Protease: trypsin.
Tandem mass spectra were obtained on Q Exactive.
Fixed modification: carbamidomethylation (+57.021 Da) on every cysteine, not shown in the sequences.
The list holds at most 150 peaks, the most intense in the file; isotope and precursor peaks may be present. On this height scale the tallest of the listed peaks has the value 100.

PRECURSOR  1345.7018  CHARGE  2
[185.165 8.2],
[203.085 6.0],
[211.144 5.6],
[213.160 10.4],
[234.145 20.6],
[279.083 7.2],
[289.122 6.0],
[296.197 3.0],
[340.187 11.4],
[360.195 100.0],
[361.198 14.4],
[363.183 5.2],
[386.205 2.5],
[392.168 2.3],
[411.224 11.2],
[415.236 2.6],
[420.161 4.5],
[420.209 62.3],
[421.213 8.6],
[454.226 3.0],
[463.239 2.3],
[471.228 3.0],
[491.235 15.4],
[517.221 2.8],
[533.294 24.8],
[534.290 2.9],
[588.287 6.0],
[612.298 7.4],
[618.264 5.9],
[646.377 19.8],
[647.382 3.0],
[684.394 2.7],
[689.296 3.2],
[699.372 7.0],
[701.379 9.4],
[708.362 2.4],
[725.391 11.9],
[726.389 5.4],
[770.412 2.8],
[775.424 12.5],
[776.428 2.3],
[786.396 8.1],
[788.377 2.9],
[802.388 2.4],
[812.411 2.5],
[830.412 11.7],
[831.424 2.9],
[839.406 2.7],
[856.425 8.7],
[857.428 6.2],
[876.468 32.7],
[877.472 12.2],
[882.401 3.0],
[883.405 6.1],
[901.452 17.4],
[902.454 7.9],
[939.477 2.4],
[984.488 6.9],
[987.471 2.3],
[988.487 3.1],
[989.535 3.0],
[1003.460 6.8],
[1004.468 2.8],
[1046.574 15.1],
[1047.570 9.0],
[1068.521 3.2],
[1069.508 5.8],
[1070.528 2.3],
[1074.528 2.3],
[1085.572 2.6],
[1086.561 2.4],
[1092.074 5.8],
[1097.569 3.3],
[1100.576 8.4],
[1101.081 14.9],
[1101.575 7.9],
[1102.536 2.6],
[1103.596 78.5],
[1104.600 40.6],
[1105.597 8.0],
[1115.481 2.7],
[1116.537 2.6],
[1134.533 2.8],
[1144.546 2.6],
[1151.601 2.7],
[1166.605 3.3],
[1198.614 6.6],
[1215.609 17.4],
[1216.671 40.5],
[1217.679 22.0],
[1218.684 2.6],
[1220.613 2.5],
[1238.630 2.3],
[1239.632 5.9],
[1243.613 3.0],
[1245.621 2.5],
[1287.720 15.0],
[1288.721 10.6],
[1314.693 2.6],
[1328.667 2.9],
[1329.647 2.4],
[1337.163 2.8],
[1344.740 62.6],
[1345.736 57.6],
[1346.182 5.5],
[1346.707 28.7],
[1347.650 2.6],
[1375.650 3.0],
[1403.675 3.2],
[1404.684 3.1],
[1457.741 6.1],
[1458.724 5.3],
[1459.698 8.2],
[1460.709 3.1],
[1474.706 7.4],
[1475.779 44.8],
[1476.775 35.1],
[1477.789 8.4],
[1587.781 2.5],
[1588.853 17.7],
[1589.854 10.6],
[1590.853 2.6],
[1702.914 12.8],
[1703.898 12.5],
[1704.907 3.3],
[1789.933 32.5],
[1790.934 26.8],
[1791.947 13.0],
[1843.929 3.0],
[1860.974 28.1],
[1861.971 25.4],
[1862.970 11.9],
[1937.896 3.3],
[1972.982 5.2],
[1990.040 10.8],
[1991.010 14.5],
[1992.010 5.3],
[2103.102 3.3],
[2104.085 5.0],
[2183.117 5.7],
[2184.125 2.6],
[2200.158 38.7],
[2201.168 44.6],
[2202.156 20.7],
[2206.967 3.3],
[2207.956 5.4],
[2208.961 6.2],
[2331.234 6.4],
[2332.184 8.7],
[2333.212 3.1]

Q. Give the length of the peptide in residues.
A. 26 residues long.

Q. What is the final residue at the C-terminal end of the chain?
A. K = lysine.

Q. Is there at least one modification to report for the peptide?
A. Reportable modification: yes; oxidation on M3.

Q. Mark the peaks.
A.
m/z 234.145: y2 +SK
m/z 363.183: y3 +E
m/z 420.209: y4 +G
m/z 533.294: y5 +I
m/z 646.377: y6 +L
m/z 775.424: y7 +E
m/z 876.468: y8 +T
m/z 989.535: y9 +I
m/z 1046.574: y10 +G
m/z 1103.596: y11 +G
m/z 1216.671: y12 +I
m/z 1287.720: y13 +A
m/z 1475.779: y15 +MG
m/z 1588.853: y16 +L
m/z 1702.914: y17 +N
m/z 1789.933: y18 +S
m/z 1860.974: y19 +A
m/z 1990.040: y20 +E
m/z 2103.102: y21 +L
m/z 2200.158: y22 +P
m/z 1100.576: y22²⁺
m/z 1239.632: y24²⁺ +M(ox)M
m/z 213.160: b2 +VI
m/z 360.195: b3 +M(ox)
m/z 491.235: b4 +M
m/z 588.287: b5 +P
m/z 701.379: b6 +L
m/z 830.412: b7 +E
m/z 901.452: b8 +A
m/z 988.487: b9 +S
m/z 1102.536: b10 +N
m/z 1215.609: b11 +L
m/z 1403.675: b13 +MG
m/z 1474.706: b14 +A
m/z 1587.781: b15 +I
m/z 1085.572: y11-H2O
m/z 1086.561: y11-NH3
m/z 1843.929: y19-NH3
m/z 1972.982: y20-NH3
m/z 2183.117: y22-NH3
m/z 1092.074: y22-NH3²⁺
m/z 296.197: b3-CH4SO
m/z 812.411: b7-H2O
m/z 1151.601: b11-CH4SO
m/z 1329.647: b12-NH3
m/z 185.165: a2
m/z 463.239: a4
m/z 1074.528: a10
m/z 1337.163: prec-NH3²⁺
m/z 211.144: internal PL
m/z 279.083: internal M(ox)M
m/z 340.187: internal PLE
m/z 386.205: internal ASNL
m/z 392.168: internal IM(ox)M
m/z 411.224: internal PLEA
m/z 471.228: internal MPLE
m/z 612.298: internal PLEASN
m/z 361.198: b3 isotope
m/z 421.213: y4 isotope
m/z 534.290: y5 isotope
m/z 647.382: y6 isotope
m/z 776.428: y7 isotope
m/z 831.424: b7 isotope
m/z 877.472: y8 isotope
m/z 902.454: b8 isotope
m/z 1047.570: y10 isotope
m/z 1101.081: y22²⁺ isotope
m/z 1101.575: y22²⁺ 2nd isotope
m/z 1104.600: y11 isotope
m/z 1105.597: y11 2nd isotope
m/z 1217.679: y12 isotope
m/z 1218.684: y12 2nd isotope
m/z 1288.721: y13 isotope
m/z 1404.684: b13 isotope
m/z 1476.775: y15 isotope
m/z 1477.789: y15 2nd isotope
m/z 1589.854: y16 isotope
m/z 1590.853: y16 2nd isotope
m/z 1703.898: y17 isotope
m/z 1704.907: y17 2nd isotope
m/z 1790.934: y18 isotope
m/z 1791.947: y18 2nd isotope
m/z 1861.971: y19 isotope
m/z 1862.970: y19 2nd isotope
m/z 1991.010: y20 isotope
m/z 1992.010: y20 2nd isotope
m/z 2104.085: y21 isotope
m/z 2184.125: y22-NH3 isotope
m/z 2201.168: y22 isotope
m/z 2202.156: y22 2nd isotope

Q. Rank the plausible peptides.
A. VIM(ox)MPLEASNLMGAIGGITELIGESK
Match confidence: 0.98

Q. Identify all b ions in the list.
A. b2, b3, b4, b5, b6, b7, b8, b9, b10, b11, b13, b14 and b15.

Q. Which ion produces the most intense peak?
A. The peak at m/z 360.195 belongs to b3, i.e. the first 3 residues (VIM), charge 1+.

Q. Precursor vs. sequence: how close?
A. From the calculated m/z, 1345.6943, an error of +5.6 ppm follows.

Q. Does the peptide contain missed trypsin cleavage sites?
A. No missed cleavages.